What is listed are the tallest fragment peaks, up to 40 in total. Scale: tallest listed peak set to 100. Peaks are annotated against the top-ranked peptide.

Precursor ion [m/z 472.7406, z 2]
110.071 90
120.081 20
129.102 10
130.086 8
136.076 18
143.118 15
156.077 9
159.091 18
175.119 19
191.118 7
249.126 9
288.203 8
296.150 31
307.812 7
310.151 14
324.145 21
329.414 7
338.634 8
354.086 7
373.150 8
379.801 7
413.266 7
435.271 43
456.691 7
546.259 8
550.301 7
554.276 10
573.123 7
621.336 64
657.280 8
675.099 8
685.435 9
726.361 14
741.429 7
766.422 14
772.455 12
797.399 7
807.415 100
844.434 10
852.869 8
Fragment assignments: 807.42: y6, 110.07: Imm-H, 621.34: y5, 435.27: y3, 296.15: a2, 324.15: b2, 120.08: Imm-F, 175.12: y1, 159.09: Imm-W, 373.15: int WAD, 657.28: b5, 288.20: y2, 550.30: y4
Interpretation: HWADFIR (confidence 0.99)
Modified residues: none
Chemical formula: C45H61N13O10
Theoretical neutral mass: 943.4664 Da
Explained intensity: 63%
Backbone bonds with an ion: 6 of 6
Source protein: Uncharacterized protein (CHLRE_13g603650v5, A0A2K3D191)
Protein positions: 59-65
Neutral mass: 943.467 Da
Stretches of unproven order: none

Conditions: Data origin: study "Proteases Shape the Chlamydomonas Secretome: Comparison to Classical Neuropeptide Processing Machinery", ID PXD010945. Organism of origin: Chlamydomonas reinhardtii. Experimental condition: material: soluble secretome of mating gametes; extract: SDS-PAGE gel slice, tryptic digest. Proteins were proteolysed with trypsin. Measurements were performed with Orbitrap Fusion as the instrument.